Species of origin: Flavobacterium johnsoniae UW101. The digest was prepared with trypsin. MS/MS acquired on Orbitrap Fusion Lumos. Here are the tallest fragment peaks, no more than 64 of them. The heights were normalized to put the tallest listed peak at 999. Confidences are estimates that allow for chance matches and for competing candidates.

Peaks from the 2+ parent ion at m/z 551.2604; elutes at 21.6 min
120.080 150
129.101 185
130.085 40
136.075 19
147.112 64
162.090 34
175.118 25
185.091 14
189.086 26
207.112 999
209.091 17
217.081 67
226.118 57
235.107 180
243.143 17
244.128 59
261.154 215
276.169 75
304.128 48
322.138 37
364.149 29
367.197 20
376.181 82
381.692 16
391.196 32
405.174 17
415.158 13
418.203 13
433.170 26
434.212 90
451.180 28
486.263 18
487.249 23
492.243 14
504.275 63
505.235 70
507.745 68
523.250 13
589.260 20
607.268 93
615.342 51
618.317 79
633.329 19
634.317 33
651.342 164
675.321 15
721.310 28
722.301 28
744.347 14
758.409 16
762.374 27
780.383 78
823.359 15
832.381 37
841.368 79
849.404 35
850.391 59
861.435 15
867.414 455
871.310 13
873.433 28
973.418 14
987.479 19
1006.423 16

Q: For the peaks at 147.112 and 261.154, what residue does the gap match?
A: The interval measures 114.042 and matches asparagine (N), residue mass 114.043.

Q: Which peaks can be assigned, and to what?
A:
120.080  imm F
129.101  y(1)-H2O
130.085  y(1)-NH3
147.112  y(1)
189.086  int SE-CO
207.112  a(2)
217.081  int SE
235.107  b(2)
243.143  y(2)-H2O
244.128  y(2)-NH3
261.154  y(2)
276.169  int FK
304.128  b(3)-H2O
322.138  b(3)
364.149  int FSE
376.181  y(3)
381.692  y(6)-H2O^2
391.196  int FKD
433.170  b(4)-H2O
434.212  y(7)^2
451.180  b(4)
486.263  y(4)-H2O
487.249  y(4)-NH3
492.243  int SEFK
504.275  y(4)
505.235  int FKDN
507.745  y(8)^2
633.329  y(5)-H2O
634.317  y(5)-NH3
651.342  y(5)
762.374  y(6)-H2O
780.383  y(6)
823.359  b(7)-H2O
841.368  b(7)
849.404  y(7)-H2O
850.391  y(7)-NH3
867.414  y(7)

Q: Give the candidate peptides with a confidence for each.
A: SFSEFKDNK - 0.99

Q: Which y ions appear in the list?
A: y1, y2, y3, y4, y5, y6, y7 and y8.